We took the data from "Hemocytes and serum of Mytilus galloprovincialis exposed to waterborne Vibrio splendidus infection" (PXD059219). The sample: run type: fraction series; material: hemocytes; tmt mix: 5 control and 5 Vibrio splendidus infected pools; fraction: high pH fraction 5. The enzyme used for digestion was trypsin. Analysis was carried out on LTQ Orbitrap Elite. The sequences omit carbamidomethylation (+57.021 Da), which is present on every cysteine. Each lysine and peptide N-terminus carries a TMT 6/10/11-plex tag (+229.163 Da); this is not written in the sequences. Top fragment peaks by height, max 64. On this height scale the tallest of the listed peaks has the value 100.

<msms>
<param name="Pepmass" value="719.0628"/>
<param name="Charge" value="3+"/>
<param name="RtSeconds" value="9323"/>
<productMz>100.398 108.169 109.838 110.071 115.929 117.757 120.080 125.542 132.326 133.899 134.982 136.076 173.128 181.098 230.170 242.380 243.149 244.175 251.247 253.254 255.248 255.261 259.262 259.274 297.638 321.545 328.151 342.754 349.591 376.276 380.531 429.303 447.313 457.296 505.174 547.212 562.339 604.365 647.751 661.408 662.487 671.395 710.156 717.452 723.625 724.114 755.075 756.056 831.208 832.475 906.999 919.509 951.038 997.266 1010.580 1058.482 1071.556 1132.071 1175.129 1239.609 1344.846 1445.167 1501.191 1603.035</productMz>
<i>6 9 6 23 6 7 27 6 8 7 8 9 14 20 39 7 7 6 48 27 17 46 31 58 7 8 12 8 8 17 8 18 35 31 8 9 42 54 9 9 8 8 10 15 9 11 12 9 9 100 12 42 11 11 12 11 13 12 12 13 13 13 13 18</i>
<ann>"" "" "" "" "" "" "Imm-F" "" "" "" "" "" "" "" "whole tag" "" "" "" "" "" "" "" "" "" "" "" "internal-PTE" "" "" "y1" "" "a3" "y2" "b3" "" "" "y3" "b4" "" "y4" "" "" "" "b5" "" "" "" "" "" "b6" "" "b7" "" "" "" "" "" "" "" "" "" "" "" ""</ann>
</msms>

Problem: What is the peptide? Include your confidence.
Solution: AGVFLDSPTEFTVDAK
Confidence in the match: 99%

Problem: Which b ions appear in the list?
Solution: b3, b4, b5, b6 and b7.

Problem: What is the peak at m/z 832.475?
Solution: The signal at m/z 832.475 is annotated b6: the first 6 residues (AGVFLD), charge 1+.

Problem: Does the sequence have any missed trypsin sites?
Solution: It has none.

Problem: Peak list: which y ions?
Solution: y1, y2, y3 and y4.